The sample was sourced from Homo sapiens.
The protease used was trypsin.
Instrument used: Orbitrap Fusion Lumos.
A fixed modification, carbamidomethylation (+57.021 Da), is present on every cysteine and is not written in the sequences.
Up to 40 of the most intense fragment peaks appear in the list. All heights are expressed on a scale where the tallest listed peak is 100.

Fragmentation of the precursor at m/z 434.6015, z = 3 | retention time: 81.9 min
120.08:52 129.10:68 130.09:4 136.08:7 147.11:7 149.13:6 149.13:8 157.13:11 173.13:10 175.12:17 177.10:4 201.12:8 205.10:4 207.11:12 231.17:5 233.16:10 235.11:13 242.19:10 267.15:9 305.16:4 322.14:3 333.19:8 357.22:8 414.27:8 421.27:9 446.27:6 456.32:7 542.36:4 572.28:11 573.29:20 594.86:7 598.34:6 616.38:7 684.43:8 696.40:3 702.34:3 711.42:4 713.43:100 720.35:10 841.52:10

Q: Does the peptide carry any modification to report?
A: No, none to report.

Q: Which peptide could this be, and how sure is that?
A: LSFLKPGILTGR
Estimated confidence: confident, 99%

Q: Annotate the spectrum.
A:
m/z 120.08: immonium F
m/z 173.13: a2
m/z 175.12: y1
m/z 201.12: b2
m/z 207.11: int. SF-CO
m/z 235.11: int. SF
m/z 242.19: int. LK
m/z 333.19: y3
m/z 357.22: y7^2+
m/z 421.27: y8^2+
m/z 446.27: y4
m/z 594.86: y11^2+
m/z 616.38: y6
m/z 696.40: y7-NH3
m/z 713.43: y7
m/z 841.52: y8

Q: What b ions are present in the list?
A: b2.

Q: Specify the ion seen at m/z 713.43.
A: The peak at m/z 713.43 belongs to y7, i.e. the last 7 residues (PGILTGR), charge 1+.